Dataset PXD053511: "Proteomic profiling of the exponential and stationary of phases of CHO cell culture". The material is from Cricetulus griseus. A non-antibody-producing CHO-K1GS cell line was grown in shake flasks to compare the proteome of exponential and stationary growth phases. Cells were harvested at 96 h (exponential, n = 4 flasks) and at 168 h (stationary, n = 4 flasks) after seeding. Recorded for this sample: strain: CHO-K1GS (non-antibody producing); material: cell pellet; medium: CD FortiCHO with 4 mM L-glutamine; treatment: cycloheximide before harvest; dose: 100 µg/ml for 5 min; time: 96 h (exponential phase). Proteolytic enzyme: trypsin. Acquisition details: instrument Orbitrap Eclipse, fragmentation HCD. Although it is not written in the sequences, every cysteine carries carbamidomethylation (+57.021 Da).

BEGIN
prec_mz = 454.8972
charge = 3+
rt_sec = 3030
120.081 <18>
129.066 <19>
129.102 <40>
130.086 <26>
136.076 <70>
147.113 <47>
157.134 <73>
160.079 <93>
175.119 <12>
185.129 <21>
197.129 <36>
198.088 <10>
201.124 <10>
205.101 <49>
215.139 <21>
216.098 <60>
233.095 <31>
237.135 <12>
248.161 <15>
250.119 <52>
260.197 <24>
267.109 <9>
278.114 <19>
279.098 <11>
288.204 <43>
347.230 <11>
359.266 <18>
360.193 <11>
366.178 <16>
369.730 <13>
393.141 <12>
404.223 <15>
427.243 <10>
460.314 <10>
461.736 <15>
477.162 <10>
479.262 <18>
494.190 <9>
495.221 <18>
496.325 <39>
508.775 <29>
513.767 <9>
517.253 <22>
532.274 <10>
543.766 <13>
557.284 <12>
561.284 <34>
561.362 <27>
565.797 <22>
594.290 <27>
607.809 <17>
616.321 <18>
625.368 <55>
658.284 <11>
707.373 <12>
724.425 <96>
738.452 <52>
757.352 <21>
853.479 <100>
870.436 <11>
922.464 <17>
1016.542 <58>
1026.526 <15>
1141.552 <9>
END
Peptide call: MTNYDIEHVIK 0.99
PTMs: none; Calculated mass: 1361.6649 Da; Error: +3.5 ppm; Backbone bonds with an ion: 10 of 10; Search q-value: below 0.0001; Order not shown by the fragments: none
Peak annotations: 129.102 y1-H2O; 130.086 y1-NH3; 136.076 immonium Y; 147.113 y1; 198.088 int. TN-H2O; 205.101 a2; 216.098 int. TN; 233.095 b2; 237.135 int. HV; 250.119 int. NY-CO; 260.197 y2; 267.109 int. EH; 278.114 int. NY; 279.098 int. YD; 359.266 y3; 366.178 int. EHV; 369.730 y6++; 393.141 int. NYD; 427.243 y7++; 479.262 int. IEHV; 494.190 int. TNYD; 495.221 int. DIEH; 496.325 y4; 508.775 y8++; 557.284 y9-NH3++; 565.797 y9++; 607.809 y10-NH3++; 616.321 y10++; 625.368 y5; 738.452 y6; 853.479 y7; 1016.542 y8